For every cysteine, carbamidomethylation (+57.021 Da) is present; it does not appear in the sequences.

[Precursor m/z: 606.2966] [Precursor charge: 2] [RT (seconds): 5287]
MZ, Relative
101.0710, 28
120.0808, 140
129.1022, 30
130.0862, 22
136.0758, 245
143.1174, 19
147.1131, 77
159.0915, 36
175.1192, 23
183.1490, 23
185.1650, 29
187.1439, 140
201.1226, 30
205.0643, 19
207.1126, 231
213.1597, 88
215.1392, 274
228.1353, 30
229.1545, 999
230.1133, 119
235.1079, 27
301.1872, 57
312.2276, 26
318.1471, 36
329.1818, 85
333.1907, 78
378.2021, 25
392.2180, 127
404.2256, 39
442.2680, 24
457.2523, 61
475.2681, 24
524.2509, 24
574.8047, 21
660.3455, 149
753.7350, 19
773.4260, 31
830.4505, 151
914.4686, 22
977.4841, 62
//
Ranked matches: {"SFM(+15.99)GLGQAAWK": "99%"}
PTMs: oxidation on M3 | Calculated mass: 1210.5805 Da | Share of listed intensity explained: 34% | From protein: Fumarylacetoacetase (FAH, P16930) | Location: 69-79 | Taxon: Homo sapiens | Order not shown by the fragments: S1-F2, G6-Q7
Assigned peaks: 207.1126 -> a2, 830.4505 -> y8, 660.3455 -> y6, 120.0808 -> F immonium, 333.1907 -> y2, 147.1131 -> y1, 977.4841 -> y9, 457.2523 -> y4-H2O, 404.2256 -> y3, 159.0915 -> W immonium, 318.1471 -> b3-CH4SO, 773.4260 -> y7, 129.1022 -> y1-H2O, 228.1353 -> int(GLG), 101.0710 -> Q immonium, 235.1079 -> b2, 475.2681 -> y4, 130.0862 -> y1-NH3

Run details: The material is from Homo sapiens. Conditions of this sample: method: Q Exactive, LC-MS/MS. The spectra were recorded with HCD fragmentation.